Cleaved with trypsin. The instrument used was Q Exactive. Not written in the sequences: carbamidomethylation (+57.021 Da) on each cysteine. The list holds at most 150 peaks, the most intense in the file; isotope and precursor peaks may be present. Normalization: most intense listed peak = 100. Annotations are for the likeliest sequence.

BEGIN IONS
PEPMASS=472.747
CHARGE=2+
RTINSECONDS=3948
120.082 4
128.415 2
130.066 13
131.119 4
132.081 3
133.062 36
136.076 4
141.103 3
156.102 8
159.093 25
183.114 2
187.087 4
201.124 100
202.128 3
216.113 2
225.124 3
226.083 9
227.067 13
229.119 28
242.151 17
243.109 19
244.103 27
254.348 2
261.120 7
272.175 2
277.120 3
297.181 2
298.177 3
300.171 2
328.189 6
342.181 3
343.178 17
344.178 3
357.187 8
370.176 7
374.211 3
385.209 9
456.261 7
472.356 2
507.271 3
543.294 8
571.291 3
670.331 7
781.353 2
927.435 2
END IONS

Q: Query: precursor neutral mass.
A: Result 943.479 Da; calc: (m/z − 1.00728) × 2.

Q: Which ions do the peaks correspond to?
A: 201.124 [a2], 133.062 [y1], 229.119 [b2], 159.093 [W immonium], 243.109 [y2-H2O], 343.178 [internal VGW], 242.151 [internal LQ], 385.209 [b4], 543.294 [a5], 456.261 [internal IVGW], 261.120 [y2], 328.189 [b3], 202.128 [a2 isotope], 571.291 [b5], 344.178 [internal VGW isotope], 374.211 [y3], 272.175 [internal WL-CO], 300.171 [internal WL]

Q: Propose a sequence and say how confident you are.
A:
1. DIVGWLQN (prob. 99%)

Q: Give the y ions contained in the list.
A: y1, y2 and y3.